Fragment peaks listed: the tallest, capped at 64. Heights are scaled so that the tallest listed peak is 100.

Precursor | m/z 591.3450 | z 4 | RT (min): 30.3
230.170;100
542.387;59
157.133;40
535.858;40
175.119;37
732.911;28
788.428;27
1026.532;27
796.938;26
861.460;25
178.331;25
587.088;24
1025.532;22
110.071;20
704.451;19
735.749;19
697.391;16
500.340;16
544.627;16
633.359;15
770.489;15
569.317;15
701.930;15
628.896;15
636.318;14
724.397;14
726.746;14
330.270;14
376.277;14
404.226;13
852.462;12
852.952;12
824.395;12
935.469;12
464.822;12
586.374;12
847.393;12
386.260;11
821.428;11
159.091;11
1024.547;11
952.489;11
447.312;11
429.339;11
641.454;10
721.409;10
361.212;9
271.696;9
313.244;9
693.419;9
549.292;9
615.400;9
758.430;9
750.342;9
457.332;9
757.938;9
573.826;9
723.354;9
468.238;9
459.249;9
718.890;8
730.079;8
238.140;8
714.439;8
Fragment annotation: 175.119 [y1] | 238.140 [y4++] | 935.469 [y8] | 468.238 [y8++] | 697.391 [y10++] | 732.911 [y11++] | 796.938 [y12++] | 861.460 [y13++] | 726.746 [y15+++] | 542.387 [b3] | 271.696 [b3++] | 641.454 [b4] | 770.489 [b5] | 730.079 [b16+++] | 724.397 [y11-NH3++] | 788.428 [y12-NH3++] | 852.462 [y13-H2O++] | 852.952 [y13-NH3++] | 157.133 [a2] | 587.088 [p-NH3++++] | 586.374 [int. K(tmt)VE] | 714.439 [int. K(tmt)VEQ] | 230.170 [cleaved tag]
Suggested sequence: AIK(tmt)VEQATK(tmt)PSFESGRR (prob. 99%)
Modifications: a TMT 6/10/11-plex tag on K3 and a TMT 6/10/11-plex tag on K9
Chemical formula: C98[13C]8H178N28[15N]2O30
Calculated mass: 2361.3534 Da
Share of listed intensity explained: 49%
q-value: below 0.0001
Precursor neutral mass: 2361.351 Da
Stretches of unproven order: A1-I2, T8-K9, P10-E13, S14-R16

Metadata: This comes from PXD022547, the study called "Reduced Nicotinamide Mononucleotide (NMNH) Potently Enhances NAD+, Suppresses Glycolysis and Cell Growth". The sample was obtained from Homo sapiens. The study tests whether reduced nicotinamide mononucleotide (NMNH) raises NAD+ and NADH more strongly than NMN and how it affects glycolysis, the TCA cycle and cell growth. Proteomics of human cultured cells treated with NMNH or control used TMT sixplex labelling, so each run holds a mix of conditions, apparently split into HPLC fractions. The sample was digested using trypsin. Tandem mass spectra were obtained on Orbitrap Fusion Lumos by means of HCD fragmentation.